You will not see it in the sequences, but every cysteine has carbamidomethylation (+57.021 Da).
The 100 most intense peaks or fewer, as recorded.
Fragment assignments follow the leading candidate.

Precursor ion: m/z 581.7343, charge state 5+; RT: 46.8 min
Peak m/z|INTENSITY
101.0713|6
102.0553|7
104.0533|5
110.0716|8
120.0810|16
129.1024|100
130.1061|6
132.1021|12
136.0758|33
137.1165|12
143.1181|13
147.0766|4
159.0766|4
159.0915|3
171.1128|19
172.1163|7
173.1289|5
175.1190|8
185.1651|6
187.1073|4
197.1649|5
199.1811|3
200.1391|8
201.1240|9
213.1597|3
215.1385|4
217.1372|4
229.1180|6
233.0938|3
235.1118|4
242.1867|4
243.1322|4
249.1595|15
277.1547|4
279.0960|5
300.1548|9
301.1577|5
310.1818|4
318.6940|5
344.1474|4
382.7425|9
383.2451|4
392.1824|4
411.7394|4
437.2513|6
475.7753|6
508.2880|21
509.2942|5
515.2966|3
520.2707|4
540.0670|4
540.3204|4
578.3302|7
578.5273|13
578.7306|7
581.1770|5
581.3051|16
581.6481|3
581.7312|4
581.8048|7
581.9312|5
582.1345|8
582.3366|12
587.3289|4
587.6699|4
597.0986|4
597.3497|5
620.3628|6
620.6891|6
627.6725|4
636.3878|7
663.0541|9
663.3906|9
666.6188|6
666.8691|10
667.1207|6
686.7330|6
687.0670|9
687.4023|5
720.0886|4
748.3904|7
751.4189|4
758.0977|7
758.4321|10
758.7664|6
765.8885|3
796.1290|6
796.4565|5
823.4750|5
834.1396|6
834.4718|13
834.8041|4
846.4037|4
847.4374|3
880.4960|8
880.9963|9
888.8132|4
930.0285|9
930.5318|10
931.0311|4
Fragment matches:
102.0553 → imm E
136.0758 → imm Y
175.1190 → y1
242.1867 → b2
310.1818 → y5-NH3++
318.6940 → y5++
344.1474 → DID internal
382.7425 → y6++
383.2451 → y6++ isotope
392.1824 → LYD internal
437.2513 → y3
475.7753 → y8++
508.2880 → y4
509.2942 → y4 isotope
578.3302 → precursor-NH3^5
578.5273 → precursor-NH3^5 isotope
578.7306 → precursor-NH3^5 2nd isotope
581.7312 → precursor^5
581.9312 → precursor^5 isotope
582.1345 → precursor^5 2nd isotope
582.3366 → precursor^5 3rd isotope
587.3289 → y15+++
636.3878 → y5
663.0541 → y17+++
663.3906 → y17+++ isotope
686.7330 → y18+++
687.0670 → y18+++ isotope
687.4023 → y18+++ 2nd isotope
748.3904 → b6
758.0977 → y20+++
758.4321 → y20+++ isotope
758.7664 → y20+++ 2nd isotope
823.4750 → y14++
834.1396 → y22+++
834.4718 → y22+++ isotope
834.8041 → y22+++ 2nd isotope
880.4960 → y15++
880.9963 → y15++ isotope
930.0285 → y16++
930.5318 → y16++ isotope
931.0311 → y16++ 2nd isotope
Match: KLYDIDVAKVNTLIRPDGEKKAYVR (99%)
Monoisotopic mass: 2903.6233 Da
Mass error: +4.1 ppm
Intensity explained: 42%
Backbone bonds with an ion: 15 of 24
Protein match: Large ribosomal subunit protein uL23 (RPL23A, P62750)
Measured neutral mass: 2903.635 Da
Order not fixed by the main ion series: K1-L2, D4-I5, T12-D17, G18-E19, Y23-V24

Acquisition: Species sampled: Homo sapiens. Sample details: material: cell lysate; method: SILAC, Q Exactive; silac pair: MCF-10A vs MCF-7. Digestion was done with trypsin. Fragment ions were generated by HCD.